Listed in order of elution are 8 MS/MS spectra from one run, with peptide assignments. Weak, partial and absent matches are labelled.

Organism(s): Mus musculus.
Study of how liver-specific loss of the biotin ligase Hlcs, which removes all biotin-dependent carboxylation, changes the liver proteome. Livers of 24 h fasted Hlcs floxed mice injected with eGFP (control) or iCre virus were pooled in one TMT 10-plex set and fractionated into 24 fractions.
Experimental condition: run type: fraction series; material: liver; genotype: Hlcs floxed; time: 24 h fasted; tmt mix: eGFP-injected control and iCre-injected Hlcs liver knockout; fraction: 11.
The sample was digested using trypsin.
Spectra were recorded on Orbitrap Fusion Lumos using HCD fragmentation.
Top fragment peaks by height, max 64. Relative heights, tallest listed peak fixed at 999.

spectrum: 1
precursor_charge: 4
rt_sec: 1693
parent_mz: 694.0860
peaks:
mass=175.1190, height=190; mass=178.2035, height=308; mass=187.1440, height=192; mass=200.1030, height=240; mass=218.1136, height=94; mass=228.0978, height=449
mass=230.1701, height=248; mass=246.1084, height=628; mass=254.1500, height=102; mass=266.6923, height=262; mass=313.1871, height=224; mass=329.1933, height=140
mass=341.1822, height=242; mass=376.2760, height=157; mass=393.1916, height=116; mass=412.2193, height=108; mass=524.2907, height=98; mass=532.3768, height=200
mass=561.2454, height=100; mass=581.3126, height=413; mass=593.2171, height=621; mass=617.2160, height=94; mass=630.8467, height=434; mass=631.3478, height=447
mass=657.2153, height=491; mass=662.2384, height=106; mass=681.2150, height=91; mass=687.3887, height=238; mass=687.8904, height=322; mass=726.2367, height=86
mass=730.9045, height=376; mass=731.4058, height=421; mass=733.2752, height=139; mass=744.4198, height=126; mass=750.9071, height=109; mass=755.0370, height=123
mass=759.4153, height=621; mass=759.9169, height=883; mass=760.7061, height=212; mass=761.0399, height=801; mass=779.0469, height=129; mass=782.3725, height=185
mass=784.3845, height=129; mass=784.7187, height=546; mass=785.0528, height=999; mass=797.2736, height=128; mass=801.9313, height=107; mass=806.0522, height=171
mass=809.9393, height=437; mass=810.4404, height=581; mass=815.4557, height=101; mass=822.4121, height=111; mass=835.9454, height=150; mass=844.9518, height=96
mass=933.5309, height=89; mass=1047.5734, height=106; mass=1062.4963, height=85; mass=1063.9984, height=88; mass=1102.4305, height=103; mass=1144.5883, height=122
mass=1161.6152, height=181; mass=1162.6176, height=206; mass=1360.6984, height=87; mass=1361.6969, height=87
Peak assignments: no ion series assigned
Sequence: no reliable match
Neutral mass: 2772.315 Da

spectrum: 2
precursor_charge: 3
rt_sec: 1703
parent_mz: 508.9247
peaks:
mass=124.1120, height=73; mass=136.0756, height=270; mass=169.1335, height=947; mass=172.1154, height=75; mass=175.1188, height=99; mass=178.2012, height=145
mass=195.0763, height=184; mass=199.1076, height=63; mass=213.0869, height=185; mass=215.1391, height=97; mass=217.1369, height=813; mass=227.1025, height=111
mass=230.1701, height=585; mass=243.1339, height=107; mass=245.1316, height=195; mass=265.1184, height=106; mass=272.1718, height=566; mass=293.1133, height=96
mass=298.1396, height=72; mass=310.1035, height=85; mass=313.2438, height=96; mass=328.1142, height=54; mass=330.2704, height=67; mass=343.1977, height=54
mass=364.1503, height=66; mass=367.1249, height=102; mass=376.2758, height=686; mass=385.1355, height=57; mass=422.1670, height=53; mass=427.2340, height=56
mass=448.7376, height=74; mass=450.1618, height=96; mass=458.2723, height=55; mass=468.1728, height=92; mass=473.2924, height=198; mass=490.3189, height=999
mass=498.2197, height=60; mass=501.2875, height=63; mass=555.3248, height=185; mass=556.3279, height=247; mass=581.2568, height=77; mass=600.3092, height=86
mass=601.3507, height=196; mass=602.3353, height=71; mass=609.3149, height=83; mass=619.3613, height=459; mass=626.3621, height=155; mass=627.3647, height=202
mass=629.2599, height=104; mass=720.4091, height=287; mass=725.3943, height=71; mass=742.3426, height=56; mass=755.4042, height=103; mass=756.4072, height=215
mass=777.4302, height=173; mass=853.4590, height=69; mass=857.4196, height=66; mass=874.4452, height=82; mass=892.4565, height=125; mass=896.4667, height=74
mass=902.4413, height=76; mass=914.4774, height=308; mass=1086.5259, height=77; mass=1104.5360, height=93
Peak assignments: no ion series assigned
Sequence: no peptide assigned
Neutral mass: 1523.752 Da

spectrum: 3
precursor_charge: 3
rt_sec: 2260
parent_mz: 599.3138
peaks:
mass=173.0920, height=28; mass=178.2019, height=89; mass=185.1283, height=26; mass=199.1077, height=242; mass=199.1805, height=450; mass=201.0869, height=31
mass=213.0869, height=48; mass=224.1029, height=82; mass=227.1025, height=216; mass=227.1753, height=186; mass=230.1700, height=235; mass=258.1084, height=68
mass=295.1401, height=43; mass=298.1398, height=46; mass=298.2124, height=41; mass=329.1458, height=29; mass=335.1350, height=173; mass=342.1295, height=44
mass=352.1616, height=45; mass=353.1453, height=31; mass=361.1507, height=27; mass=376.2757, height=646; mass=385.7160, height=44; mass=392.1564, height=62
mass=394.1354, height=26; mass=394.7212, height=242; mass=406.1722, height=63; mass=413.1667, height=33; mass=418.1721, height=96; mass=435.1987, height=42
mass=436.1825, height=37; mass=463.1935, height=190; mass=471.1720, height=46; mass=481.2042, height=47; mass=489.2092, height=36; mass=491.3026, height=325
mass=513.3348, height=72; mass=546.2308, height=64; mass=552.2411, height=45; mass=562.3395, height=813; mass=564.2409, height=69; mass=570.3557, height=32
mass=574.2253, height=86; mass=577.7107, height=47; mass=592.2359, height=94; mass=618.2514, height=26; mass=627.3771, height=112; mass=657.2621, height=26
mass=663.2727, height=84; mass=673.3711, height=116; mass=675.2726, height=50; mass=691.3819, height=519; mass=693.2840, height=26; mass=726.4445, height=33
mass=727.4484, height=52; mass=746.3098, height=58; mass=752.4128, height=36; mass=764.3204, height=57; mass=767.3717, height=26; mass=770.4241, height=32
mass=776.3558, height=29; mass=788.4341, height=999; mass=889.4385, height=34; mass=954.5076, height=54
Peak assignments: no ion series assigned
Sequence: unassigned
Neutral mass: 1794.920 Da

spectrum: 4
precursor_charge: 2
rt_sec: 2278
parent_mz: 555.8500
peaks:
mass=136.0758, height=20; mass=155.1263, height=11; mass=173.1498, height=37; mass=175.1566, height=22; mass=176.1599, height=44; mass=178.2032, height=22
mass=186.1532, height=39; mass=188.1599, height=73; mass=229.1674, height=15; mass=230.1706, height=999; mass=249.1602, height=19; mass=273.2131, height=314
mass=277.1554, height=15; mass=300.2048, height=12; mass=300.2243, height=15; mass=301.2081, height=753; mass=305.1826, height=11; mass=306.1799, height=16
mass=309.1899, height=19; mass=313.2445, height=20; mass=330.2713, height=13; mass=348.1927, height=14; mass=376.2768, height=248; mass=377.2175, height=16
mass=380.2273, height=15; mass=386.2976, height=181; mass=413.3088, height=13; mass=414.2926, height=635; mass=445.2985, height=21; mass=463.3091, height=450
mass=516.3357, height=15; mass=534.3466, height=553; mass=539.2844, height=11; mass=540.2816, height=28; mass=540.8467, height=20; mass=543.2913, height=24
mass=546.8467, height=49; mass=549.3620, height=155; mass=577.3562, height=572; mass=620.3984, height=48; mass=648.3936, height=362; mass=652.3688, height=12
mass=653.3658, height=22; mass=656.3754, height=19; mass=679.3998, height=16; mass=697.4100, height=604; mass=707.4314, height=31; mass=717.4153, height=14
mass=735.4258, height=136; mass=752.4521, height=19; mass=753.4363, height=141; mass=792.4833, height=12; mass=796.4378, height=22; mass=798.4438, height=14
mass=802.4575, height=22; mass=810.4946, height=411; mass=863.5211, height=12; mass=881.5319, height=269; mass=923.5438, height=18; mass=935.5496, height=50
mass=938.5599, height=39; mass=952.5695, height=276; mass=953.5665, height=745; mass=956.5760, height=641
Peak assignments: no ion series assigned
Sequence: unidentified
Neutral mass: 1109.685 Da

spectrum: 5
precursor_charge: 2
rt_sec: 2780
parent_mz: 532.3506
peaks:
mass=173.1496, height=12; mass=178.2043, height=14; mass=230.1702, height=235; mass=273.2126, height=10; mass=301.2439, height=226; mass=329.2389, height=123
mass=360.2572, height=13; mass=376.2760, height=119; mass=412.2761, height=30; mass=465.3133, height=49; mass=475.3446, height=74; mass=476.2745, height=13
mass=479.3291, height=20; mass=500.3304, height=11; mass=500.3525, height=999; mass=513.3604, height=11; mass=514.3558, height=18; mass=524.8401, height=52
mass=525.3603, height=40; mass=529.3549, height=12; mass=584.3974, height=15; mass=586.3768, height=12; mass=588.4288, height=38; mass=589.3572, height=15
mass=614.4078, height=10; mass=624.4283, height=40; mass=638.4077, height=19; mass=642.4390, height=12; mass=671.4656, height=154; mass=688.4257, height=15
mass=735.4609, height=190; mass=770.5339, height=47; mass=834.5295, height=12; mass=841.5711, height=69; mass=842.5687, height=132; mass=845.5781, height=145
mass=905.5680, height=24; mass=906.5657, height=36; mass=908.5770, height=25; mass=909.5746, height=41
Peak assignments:
- 638.4077: y5
- 735.4609: y6
- 329.2389: b1
- 301.2439: a1
- 230.1702: intact tag
Sequence: [TMT6plex]-VPPIPRR (very low, 15%) / [TMT6plex]-VPPLPRR (very low, 15%)
Neutral mass: 1062.687 Da

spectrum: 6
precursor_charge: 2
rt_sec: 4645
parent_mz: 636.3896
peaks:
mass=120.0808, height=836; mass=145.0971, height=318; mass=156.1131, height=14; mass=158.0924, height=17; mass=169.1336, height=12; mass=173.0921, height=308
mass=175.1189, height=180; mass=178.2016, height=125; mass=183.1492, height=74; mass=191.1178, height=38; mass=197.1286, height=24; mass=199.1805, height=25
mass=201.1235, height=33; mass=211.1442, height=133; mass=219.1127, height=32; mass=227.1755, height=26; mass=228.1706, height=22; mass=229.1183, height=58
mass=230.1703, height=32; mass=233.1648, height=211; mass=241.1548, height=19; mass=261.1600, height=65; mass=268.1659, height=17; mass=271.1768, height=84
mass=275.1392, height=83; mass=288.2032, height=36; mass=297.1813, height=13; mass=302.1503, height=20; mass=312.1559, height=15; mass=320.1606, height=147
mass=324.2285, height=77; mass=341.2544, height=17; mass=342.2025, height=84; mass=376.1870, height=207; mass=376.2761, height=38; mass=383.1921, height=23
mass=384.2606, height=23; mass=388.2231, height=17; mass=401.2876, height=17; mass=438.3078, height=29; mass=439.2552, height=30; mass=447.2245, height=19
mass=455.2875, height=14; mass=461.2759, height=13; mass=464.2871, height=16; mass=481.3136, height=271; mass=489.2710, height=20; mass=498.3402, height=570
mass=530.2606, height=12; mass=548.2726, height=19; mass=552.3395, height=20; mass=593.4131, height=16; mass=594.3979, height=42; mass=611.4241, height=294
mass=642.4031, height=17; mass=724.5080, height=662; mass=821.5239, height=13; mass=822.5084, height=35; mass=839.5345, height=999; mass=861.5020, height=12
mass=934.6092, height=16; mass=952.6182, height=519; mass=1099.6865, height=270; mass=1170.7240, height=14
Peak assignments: no ion series assigned
Sequence: unassigned
Neutral mass: 1270.765 Da

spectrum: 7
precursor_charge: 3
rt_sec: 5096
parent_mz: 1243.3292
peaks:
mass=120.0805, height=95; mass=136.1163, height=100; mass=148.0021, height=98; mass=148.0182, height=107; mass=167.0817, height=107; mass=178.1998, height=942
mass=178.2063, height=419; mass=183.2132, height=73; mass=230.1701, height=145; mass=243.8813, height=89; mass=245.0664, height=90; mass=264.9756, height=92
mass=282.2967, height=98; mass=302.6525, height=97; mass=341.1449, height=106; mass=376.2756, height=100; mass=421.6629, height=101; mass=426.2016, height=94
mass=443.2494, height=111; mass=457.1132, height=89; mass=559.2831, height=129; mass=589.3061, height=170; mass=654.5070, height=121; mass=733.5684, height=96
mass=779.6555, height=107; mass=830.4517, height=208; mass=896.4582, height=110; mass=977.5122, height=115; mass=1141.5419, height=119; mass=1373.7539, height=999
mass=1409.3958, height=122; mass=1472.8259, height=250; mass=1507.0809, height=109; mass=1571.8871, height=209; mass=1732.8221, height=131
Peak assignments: no ion series assigned
Sequence: no reliable match
Neutral mass: 3726.966 Da

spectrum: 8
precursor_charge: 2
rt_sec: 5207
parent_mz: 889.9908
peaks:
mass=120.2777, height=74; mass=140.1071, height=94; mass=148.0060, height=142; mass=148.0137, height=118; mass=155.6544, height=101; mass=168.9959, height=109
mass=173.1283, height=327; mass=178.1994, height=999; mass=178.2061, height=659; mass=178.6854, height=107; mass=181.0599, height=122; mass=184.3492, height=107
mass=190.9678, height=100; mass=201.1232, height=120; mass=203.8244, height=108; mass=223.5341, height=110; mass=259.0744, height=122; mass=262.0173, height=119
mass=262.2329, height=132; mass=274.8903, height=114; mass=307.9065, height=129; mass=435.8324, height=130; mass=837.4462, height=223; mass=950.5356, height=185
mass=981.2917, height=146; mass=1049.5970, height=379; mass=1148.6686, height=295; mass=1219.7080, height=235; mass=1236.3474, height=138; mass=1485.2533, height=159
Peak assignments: no ion series assigned
Sequence: no confident match
Neutral mass: 1777.967 Da